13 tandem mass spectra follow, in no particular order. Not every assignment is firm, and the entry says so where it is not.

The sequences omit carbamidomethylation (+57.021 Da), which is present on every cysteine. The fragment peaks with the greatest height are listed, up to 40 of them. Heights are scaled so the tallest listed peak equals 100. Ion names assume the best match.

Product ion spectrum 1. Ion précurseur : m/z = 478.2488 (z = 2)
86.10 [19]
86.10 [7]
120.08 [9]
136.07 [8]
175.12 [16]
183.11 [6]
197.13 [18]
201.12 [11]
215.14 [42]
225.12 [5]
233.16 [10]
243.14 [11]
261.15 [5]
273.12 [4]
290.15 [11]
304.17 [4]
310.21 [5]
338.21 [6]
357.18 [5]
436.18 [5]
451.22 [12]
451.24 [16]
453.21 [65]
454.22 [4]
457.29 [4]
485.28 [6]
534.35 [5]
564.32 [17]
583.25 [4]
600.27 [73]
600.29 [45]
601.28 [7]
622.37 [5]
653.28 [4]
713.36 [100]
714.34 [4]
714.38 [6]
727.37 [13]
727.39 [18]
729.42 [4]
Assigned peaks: 175.12 -> y1 +R; 290.15 -> y2 +D; 453.21 -> y3 +Y; 600.27 -> y4 +F; 713.36 -> y5 +L; 357.18 -> y5^2+; 243.14 -> b2 +EI; 273.12 -> y2-17; 436.18 -> y3-17; 583.25 -> y4-17; 338.21 -> b3-18; 485.28 -> b4-18; 215.14 -> a2; 86.10 -> imm. L/I; 120.08 -> imm. F; 136.07 -> imm. Y
Peptide matches: {"EILFYDR": "fairly confident"}
Source protein: RNA cytosine C(5)-methyltransferase NSUN2 (NSUN2, Q08J23)

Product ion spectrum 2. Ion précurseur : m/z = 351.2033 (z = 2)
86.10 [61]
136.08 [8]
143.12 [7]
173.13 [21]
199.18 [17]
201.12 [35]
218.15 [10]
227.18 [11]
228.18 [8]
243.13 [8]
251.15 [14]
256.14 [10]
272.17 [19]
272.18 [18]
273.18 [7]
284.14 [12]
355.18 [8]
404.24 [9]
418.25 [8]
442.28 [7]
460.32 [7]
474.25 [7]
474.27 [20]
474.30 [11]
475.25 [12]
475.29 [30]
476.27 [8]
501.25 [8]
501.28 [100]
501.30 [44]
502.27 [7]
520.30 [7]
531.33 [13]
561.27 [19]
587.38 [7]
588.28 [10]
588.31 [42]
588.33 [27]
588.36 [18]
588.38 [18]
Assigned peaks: no ion series assigned
Peptide matches: no confident match

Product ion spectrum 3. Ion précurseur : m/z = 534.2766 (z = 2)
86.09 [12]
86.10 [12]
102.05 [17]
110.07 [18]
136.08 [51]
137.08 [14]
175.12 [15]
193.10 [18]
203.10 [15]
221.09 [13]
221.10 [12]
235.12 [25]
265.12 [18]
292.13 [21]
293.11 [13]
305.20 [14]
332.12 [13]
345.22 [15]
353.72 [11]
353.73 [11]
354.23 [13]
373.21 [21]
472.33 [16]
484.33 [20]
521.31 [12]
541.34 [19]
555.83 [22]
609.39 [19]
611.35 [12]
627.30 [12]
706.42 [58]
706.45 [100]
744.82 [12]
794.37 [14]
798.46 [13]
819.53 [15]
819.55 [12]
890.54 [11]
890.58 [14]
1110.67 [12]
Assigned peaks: no ion series assigned
Peptide matches: none found

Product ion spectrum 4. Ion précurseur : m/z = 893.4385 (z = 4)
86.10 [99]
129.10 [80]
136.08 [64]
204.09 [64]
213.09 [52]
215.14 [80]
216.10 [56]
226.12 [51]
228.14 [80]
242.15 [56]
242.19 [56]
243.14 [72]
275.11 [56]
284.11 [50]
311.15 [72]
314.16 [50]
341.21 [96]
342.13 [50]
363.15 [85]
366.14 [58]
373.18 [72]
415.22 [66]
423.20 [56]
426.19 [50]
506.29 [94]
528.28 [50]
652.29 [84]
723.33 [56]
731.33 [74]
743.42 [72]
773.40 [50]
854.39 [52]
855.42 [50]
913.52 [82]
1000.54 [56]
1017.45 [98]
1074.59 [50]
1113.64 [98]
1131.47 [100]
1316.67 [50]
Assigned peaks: no ion series assigned
Peptide matches: no confident match

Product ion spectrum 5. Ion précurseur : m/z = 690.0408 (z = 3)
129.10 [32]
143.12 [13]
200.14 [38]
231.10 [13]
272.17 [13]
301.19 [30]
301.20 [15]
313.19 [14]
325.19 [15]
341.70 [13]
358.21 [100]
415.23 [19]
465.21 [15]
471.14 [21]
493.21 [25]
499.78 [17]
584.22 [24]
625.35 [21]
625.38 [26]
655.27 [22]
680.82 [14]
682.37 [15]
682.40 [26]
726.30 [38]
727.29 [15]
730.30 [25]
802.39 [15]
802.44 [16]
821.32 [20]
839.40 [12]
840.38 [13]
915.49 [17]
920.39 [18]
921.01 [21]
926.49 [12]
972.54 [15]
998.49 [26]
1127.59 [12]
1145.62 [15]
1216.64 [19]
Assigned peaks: no ion series assigned
Peptide matches: no reliable match

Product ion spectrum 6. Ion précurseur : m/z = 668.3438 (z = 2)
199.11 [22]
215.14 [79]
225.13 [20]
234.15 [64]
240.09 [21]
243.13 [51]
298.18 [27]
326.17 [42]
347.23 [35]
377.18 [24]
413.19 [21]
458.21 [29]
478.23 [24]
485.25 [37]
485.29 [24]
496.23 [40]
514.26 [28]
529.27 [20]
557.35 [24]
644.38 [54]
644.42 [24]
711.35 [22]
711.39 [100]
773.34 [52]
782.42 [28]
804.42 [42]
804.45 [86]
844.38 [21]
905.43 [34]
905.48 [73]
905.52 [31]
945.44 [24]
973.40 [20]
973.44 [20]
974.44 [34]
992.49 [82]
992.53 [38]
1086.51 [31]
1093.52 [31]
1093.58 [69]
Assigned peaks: 234.15 -> y2 +SK; 347.23 -> y3 +I; 804.42 -> y7; 905.48 -> y8 +T; 992.49 -> y9 +S; 243.13 -> b2 +EL; 225.13 -> b2-18; 326.17 -> b3-18; 514.26 -> b5-18; 215.14 -> a2
Peptide matches: {"ELTSTCSPIISK": "fairly confident"}

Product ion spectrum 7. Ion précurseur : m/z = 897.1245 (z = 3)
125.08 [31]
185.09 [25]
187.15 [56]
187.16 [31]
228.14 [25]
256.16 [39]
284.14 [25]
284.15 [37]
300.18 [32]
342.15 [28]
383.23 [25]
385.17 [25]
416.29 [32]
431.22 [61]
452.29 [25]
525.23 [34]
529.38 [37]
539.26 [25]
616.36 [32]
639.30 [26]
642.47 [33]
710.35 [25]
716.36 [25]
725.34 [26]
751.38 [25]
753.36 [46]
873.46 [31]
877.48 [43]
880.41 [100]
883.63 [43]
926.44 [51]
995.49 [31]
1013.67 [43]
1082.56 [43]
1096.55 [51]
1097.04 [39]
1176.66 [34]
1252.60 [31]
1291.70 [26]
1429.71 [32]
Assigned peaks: no ion series assigned
Peptide matches: unknown

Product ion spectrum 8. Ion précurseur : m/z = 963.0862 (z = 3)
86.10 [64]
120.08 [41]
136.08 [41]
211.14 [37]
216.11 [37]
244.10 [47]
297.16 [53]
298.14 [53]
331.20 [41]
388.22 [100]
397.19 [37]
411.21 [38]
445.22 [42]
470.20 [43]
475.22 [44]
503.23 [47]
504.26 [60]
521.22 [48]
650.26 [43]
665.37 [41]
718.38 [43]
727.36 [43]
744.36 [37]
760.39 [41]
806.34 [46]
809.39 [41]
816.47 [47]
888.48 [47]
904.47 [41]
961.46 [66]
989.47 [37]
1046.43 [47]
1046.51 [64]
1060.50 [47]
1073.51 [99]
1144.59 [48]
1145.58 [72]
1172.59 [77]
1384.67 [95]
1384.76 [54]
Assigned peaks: no ion series assigned
Peptide matches: no confident match

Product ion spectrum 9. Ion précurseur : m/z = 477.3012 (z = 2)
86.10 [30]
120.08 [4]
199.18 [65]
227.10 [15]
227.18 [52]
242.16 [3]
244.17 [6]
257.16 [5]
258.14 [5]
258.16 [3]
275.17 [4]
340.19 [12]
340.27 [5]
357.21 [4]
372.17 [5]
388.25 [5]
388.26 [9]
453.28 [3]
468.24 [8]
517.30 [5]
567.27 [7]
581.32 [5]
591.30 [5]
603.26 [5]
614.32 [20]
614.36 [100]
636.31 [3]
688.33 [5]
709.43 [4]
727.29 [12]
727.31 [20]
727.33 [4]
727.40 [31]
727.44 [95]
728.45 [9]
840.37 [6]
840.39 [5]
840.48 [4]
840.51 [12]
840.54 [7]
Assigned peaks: 275.17 -> y2 +QK; 388.25 -> y3 +I; 517.30 -> y4 +E; 614.36 -> y5 +P; 727.44 -> y6 +I; 840.51 -> y7 +I; 227.18 -> b2 +II; 340.27 -> b3 +I; 257.16 -> y2-18; 258.14 -> y2-17; 709.43 -> y6-18; 199.18 -> a2; 227.10 -> int PE; 468.24 -> int PEIQ; 86.10 -> imm. L/I
Peptide matches: {"IIIPEIQK": "fairly confident"}
Source protein: Exportin-2 (CSE1L, P55060)

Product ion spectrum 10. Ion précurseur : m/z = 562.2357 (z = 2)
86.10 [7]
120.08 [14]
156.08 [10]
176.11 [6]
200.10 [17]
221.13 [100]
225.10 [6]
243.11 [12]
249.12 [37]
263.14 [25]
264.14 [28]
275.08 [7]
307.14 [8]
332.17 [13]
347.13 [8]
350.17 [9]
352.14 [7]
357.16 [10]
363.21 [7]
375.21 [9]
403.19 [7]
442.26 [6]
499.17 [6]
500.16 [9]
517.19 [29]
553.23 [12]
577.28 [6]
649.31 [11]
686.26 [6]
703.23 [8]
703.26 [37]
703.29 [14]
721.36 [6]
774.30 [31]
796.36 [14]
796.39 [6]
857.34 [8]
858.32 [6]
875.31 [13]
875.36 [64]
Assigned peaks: no ion series assigned
Peptide matches: no confident match

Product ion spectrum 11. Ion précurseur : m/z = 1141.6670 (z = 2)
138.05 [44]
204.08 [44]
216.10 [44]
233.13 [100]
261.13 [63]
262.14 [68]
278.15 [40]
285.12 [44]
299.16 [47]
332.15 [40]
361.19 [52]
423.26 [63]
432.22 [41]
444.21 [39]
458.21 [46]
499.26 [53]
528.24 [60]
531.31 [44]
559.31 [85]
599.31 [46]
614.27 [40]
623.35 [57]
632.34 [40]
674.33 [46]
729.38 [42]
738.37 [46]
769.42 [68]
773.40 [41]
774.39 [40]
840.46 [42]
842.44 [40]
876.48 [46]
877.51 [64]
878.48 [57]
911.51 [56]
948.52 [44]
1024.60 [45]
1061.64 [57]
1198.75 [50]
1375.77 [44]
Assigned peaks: no ion series assigned
Peptide matches: not identified

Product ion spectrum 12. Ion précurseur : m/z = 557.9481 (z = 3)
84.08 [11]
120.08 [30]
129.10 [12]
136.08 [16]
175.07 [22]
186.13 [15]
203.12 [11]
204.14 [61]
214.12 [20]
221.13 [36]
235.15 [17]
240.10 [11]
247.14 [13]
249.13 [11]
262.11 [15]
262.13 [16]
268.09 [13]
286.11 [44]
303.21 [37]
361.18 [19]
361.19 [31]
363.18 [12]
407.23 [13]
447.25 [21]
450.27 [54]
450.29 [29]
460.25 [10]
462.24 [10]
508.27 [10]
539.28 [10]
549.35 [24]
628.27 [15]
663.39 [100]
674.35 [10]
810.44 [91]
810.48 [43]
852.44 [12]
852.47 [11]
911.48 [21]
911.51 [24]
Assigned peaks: no ion series assigned
Peptide matches: no peptide assigned

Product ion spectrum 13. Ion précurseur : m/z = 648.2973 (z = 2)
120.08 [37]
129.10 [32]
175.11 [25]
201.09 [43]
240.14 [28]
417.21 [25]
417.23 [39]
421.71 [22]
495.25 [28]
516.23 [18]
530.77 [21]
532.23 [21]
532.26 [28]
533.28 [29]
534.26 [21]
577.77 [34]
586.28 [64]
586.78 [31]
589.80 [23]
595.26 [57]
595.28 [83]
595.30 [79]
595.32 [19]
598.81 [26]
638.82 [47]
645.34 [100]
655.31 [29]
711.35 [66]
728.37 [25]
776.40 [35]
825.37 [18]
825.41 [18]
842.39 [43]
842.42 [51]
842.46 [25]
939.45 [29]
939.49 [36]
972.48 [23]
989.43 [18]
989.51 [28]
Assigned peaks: no ion series assigned
Peptide matches: unknown

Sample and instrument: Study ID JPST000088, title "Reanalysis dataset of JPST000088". Sample organism: Homo sapiens. Cleavage enzyme: trypsin. Instrument for these spectra: TripleTOF 5600.